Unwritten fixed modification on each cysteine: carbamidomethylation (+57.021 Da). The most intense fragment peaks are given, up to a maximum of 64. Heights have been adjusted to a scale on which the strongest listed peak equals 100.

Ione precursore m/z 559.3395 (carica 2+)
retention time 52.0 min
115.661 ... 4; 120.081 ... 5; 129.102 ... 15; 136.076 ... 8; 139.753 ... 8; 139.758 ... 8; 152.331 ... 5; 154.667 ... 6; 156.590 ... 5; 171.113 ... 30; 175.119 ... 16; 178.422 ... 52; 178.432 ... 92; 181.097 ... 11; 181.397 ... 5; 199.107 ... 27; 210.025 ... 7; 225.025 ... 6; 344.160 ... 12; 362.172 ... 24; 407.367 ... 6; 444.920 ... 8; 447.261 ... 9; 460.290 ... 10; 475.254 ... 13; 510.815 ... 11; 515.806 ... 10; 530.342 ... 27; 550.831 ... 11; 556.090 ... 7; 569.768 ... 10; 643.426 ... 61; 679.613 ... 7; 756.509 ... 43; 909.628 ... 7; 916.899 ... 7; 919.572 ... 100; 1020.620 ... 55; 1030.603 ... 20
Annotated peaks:
175.119 y1
530.342 y4
643.426 y5
756.509 y6
919.572 y7
460.290 y7²⁺
1020.620 y8
510.815 y8²⁺
199.107 b2
362.172 b3
475.254 b4
181.097 b2-H2O
344.160 b3-H2O
171.113 a2
447.261 a4
550.831 parent-NH3²⁺
136.076 imm Y
Call: PTYILNIKR
Match confidence: confident
Modifications: none
Formula: C52H88N14O13
Precursor error: -1.0 ppm
Cleavages seen: 6 of 8
Source protein: Apolipoprotein B-100 (APOB, P04114)
Position in protein: 150-158
Neutral mass: 1116.664 Da
Peptide ends: one end was not made by the enzyme
Order not fixed by the main ion series: N6-K8

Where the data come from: This sample is of Homo sapiens origin. Conditions of this sample: material: synovial fluid, immunoprecipitated; clinical group: rheumatoid arthritis. The protein sample was treated with trypsin for digestion. The spectra come from Orbitrap Fusion Lumos, and fragmentation was by HCD.